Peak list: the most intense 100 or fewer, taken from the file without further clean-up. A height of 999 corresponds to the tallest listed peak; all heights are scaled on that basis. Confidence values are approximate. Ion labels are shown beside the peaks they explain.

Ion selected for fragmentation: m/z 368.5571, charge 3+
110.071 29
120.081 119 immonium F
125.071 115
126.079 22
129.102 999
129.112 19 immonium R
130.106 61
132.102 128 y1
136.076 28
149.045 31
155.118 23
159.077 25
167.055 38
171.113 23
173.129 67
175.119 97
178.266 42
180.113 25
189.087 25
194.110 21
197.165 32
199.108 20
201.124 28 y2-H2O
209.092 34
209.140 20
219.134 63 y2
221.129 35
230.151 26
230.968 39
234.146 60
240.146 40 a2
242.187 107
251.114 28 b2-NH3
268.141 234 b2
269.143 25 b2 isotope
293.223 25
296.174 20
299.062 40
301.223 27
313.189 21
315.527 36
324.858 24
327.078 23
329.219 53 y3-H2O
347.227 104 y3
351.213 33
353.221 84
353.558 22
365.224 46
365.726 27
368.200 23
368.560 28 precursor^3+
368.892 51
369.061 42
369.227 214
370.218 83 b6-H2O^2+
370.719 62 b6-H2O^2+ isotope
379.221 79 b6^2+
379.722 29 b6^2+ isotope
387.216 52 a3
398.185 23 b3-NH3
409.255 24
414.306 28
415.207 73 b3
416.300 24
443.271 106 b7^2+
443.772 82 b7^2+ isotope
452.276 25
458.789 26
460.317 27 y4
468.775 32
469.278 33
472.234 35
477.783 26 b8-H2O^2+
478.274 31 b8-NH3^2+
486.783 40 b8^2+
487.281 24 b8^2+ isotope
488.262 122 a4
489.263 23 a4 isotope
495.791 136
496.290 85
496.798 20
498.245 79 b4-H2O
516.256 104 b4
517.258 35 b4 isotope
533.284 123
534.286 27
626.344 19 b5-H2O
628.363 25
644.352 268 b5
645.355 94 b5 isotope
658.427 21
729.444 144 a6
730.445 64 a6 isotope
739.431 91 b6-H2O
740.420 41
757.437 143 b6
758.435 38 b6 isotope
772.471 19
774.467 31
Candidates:
  [Gln->pyro-Glu]-QRFTKLKSL (almost certain, 99%)
Mods: cyclisation to pyroglutamate on the N-terminus | Monoisotopic mass: 1102.6499 Da | Bond coverage: 7 of 8 | Species: Homo sapiens

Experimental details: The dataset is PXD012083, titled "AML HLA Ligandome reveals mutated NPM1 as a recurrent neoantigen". The analysed material came from Homo sapiens. Cell lysis, HLA class I capture with W6/32 or HLA-DR capture with L243 on Protein A Sepharose, acetic acid elution, MWCO filtration, C18 StageTip desalting; nanoLC-MS/MS on in-house C18 columns, Orbitrap Elite (patients) or Fusion Lumos (cell lines). Sample conditions: clinical group: acute myeloid leukemia; extract: HLA-bound peptides (immunoprecipitation). Take into account that no protease digestion was applied to these peptides. Spectra were acquired by HCD fragmentation.